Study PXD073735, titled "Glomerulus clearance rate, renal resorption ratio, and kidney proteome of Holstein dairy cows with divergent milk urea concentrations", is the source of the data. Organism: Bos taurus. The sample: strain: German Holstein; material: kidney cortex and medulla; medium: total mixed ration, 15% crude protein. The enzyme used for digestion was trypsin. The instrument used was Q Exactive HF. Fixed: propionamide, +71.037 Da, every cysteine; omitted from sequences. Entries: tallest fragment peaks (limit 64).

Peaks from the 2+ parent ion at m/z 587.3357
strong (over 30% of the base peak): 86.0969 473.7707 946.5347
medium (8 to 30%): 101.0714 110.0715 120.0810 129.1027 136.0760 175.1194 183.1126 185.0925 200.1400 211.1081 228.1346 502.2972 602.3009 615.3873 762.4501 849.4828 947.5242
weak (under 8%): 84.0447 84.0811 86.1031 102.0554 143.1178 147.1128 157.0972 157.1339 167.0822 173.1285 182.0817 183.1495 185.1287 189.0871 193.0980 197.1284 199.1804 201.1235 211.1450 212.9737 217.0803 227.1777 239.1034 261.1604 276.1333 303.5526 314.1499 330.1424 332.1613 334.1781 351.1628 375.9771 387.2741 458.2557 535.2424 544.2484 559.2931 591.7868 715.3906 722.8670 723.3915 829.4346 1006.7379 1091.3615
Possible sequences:
1. LNPSFLDLVR (very strong)
Protein's organism: Bos taurus
Measured neutral mass: 1172.657 Da
Order not shown by the fragments: L1-N2, L8-V9
Fragment matches:
y1: 175.1194
y3: 387.2741
y4: 502.2972
y5: 615.3873
y6: 762.4501
y7: 849.4828
y8: 946.5347
y8^2+: 473.7707
b2: 228.1346
b5: 559.2931
b2-17: 211.1081
a2: 200.1400
internal-PS-28: 157.0972
internal-PS-18: 167.0822
internal-PS: 185.0925
internal-FL: 261.1604
internal-PSF-18: 314.1499
internal-PSF: 332.1613
imm. L/I: 86.0969
imm. F: 120.0810